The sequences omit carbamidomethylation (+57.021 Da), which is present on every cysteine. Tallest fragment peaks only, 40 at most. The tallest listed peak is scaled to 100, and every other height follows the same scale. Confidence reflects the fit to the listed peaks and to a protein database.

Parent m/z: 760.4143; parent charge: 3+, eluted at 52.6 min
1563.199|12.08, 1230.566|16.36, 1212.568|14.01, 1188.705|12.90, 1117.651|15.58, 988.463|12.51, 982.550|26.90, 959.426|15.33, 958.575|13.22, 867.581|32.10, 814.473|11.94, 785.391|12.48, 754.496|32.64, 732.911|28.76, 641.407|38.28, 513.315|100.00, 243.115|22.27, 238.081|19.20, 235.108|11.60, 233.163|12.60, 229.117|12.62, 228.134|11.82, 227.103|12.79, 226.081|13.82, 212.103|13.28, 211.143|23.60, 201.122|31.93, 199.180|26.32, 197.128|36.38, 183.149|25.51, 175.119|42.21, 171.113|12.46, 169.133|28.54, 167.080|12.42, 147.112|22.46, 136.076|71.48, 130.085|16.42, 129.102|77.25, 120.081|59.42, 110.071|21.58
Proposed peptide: QQALGDHLDLASYLLKPIQR
Confidence: 90%
Mods: none
Molecular formula: C102H167N29O30
Calculated mass: 2278.2434 Da
Precursor mass error: -9.8 ppm
Share of listed intensity explained: 36%
Cleavages seen: 7 of 19
Assignments: y1 (175.119) | y4 (513.315) | y5 (641.407) | y6 (754.496) | y7 (867.581) | y9 (1117.651) | y10 (1188.705) | immonium H (110.071) | immonium Y (136.076)

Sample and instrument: The sample: run type: standard. Peptides were fragmented with HCD. No biological sample was used; the peptides were synthesised.